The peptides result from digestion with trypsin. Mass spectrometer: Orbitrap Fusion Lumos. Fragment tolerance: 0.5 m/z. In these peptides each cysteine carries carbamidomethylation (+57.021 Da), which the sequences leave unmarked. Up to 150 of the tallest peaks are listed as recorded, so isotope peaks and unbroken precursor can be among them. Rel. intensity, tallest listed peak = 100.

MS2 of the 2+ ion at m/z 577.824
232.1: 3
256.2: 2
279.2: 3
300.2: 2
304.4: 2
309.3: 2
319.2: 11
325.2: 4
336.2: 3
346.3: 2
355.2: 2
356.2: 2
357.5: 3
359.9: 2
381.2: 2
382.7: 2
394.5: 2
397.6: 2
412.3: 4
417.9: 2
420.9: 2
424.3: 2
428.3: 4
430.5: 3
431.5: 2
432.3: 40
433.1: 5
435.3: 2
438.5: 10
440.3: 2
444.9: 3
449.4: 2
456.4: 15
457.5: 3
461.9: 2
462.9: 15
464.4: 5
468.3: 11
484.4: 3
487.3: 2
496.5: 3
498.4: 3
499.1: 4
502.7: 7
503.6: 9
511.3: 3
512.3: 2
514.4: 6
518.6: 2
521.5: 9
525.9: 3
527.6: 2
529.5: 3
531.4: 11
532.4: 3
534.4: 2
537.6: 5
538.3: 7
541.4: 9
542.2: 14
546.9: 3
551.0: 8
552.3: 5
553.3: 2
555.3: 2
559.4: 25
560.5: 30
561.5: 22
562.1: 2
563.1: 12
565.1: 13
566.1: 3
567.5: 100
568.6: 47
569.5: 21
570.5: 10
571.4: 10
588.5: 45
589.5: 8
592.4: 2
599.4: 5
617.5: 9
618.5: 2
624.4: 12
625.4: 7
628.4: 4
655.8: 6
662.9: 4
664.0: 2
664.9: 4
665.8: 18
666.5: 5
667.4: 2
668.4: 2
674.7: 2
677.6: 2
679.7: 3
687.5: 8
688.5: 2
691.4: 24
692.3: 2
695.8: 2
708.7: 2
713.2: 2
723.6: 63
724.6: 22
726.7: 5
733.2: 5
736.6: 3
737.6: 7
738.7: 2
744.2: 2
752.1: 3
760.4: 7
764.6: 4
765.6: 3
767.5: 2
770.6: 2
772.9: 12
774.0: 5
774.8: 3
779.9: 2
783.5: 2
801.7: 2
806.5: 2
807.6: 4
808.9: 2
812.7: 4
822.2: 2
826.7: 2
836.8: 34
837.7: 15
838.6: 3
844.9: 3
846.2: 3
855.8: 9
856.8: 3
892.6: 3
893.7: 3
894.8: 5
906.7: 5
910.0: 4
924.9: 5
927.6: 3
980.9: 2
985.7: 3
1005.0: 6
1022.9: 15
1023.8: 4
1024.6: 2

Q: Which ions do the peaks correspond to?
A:
* 319.2 = y3+
* 432.3 = y4+
* 468.3 = b5+
* 531.4 = y5+
* 532.4 = y5+ M+1
* 567.5 = b6+
* 568.6 = b6+ M+1
* 571.4 = y6-NH3+
* 588.5 = y6+
* 589.5 = y6+ M+1
* 624.4 = b7+
* 687.5 = y7+
* 688.5 = y7+ M+1
* 723.6 = b8+
* 724.6 = b8+ M+1
* 836.8 = b9+
* 837.7 = b9+ M+1
* 855.8 = y9+
* 856.8 = y9+ M+1
* 1022.9 = b11+
* 1023.8 = b11+ M+1

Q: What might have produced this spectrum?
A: IADPAVGVISVN
Confidence: 0.99
Other possibilities: none close